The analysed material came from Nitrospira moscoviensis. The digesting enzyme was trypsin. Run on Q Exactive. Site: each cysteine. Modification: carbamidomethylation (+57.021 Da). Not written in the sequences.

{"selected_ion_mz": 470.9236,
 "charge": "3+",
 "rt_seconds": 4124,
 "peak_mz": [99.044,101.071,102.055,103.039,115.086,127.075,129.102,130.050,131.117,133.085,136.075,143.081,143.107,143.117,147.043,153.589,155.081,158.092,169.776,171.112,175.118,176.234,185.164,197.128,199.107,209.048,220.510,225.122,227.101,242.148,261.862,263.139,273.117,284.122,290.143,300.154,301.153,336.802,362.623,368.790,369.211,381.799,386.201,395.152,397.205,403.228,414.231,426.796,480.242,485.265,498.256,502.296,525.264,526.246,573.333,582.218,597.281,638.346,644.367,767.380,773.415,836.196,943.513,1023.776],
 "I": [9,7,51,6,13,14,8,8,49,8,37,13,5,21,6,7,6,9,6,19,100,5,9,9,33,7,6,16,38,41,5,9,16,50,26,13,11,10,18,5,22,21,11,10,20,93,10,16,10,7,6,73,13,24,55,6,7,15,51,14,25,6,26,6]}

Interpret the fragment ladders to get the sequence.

Precursor m/z = 470.9236, charge = 3+, neutral mass = 1409.749 Da.

Start at 19.018 (water plus a proton) and follow the y series from the C-terminus:
y1 175.118: +156.100 = R
y2 290.143: +115.025 = D
y3 403.228: +113.085 = L/I
y4 502.296: +99.068 = V
y5 573.333: +71.037 = A
y6 644.367: +71.034 = A
y7 773.415: +129.048 = E
y9 943.513: +170.098 = a gap (could be A + V, or G + L/I, in either order)
Last y ion to MH+: 467.24 = an unassigned stretch

b ions in order from the N-terminus, measured from a proton (1.007):
b2 242.148: +241.141 = a gap (could be L/I + Q, in either order)
b? 525.264: +283.116 = a gap (could be P + W, in either order)
b? 638.346: +113.082 = L/I
b? 767.380: +129.034 = E

Joining the ladders at b 242.148 and y 943.513: 226.10 = a gap (could be E + P, in either order)
Joining the ladders at b 525.264 and y 943.513: 57.01 = G

These steps get as far as (241.141 Da)(226.10 Da)GLEAAVLDR, leaving the gaps open. Leu and Ile weigh the same, so both are written L.

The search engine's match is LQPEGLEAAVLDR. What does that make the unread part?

LQ weighs 241.143, for the gap of 241.141.
PE weighs 226.095, for the gap of 226.10.
The peptide's calculated mass is 1409.751 Da.

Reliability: 99%
What each peak is:
imm Q 101.07
imm E 102.06
int. AA-CO 115.09
int. AA 143.08
int. GL-CO 143.12
y1-NH3+ 158.09
int. GL 171.11
y1+ 175.12
int. PE-CO 199.11
b2-NH3+ 225.12
int. PE 227.10
b2+ 242.15
y2-NH3+ 273.12
int. PEG 284.12
y2+ 290.14
int. EGL 300.15
y3-NH3+ 386.20
int. PEGL 397.21
y3+ 403.23
y4-NH3+ 485.27
y4+ 502.30
b5+ 525.26
int. PEGLE 526.25
y5+ 573.33
int. PEGLEA 597.28
b6+ 638.35
y6+ 644.37
b7+ 767.38
y7+ 773.42
y9+ 943.51